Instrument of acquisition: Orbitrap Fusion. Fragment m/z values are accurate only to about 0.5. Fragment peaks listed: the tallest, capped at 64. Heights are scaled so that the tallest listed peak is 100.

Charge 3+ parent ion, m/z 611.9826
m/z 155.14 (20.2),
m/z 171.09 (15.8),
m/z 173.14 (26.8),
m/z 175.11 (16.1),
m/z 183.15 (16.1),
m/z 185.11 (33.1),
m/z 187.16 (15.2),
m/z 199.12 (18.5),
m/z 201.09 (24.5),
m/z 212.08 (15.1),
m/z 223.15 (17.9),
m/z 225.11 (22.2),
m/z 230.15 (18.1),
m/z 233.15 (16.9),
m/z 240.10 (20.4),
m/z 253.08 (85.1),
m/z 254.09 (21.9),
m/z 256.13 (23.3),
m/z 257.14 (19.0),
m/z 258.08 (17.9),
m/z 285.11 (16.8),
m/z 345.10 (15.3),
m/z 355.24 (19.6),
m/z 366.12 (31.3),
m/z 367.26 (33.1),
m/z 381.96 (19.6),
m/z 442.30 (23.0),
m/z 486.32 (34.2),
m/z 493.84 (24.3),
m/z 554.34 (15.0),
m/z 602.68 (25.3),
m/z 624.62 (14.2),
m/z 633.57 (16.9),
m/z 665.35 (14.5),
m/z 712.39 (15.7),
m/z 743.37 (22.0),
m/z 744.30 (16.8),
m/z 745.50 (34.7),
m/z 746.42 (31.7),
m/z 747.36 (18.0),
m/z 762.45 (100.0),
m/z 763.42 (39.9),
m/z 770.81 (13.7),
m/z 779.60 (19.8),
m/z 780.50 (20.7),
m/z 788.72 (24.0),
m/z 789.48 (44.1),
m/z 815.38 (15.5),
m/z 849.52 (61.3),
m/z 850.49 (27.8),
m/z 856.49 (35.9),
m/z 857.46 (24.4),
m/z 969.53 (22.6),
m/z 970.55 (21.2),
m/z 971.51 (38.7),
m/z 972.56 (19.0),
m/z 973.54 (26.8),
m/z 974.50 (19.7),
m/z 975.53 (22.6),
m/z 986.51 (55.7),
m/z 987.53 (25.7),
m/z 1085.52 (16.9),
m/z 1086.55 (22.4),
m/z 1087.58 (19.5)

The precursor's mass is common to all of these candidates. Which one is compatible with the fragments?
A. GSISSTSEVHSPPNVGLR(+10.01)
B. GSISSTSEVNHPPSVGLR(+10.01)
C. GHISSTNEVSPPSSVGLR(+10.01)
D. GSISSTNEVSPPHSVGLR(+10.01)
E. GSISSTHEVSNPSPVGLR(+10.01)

GSISSTSEVHSPPNVGLR(+10.01), candidate A.

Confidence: almost certain, 99%
Fragment annotation:
* 762.45 = y7
* 849.52 = y8
* 986.51 = y9
* 763.42 = y7 13C
* 745.50 = y14^2+
* 185.11 = y1
* 850.49 = y8 13C
* 987.53 = y9 13C
* 240.10 = b3-18
* 355.24 = y3
* 381.96 = y7^2+
* 230.15 = a3
* 1085.52 = y10
* 345.10 = b4
* 665.35 = y6